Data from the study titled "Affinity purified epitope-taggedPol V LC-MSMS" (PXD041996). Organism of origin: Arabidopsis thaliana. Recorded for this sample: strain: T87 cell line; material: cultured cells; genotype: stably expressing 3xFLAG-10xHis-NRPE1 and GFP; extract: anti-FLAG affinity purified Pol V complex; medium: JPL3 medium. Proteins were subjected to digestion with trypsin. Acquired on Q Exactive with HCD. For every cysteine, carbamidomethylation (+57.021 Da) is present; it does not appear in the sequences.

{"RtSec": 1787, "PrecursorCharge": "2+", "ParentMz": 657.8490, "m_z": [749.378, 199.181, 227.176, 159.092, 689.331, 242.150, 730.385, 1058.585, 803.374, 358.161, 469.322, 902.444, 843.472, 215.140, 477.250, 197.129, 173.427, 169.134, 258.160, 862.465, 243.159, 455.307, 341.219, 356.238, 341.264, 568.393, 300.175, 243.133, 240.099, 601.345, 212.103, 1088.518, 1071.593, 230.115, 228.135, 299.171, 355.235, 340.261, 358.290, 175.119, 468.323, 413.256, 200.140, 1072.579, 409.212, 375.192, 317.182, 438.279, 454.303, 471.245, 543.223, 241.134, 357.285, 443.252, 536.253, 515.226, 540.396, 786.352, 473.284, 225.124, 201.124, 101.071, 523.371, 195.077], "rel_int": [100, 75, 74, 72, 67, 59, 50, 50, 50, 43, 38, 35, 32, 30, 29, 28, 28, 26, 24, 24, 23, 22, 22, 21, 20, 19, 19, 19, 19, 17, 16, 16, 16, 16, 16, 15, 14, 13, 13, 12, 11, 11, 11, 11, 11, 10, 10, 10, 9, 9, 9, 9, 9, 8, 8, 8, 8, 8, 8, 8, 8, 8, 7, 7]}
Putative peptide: ILWVNPDCGLK (confidence 0.99)
Formula: C60H95N15O16S
Explained intensity: 30%
Cleavages seen: 5 of 10
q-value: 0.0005
Marked peaks: 199.181 is a2, 227.176 is b2, 159.092 is W immonium, 689.331 is y6, 803.374 is y7, 902.444 is y8, 477.250 is y4, 1088.518 is y9, 413.256 is b3, 543.223 is int PDCGL, 536.253 is y9-NH3²⁺, 786.352 is y7-NH3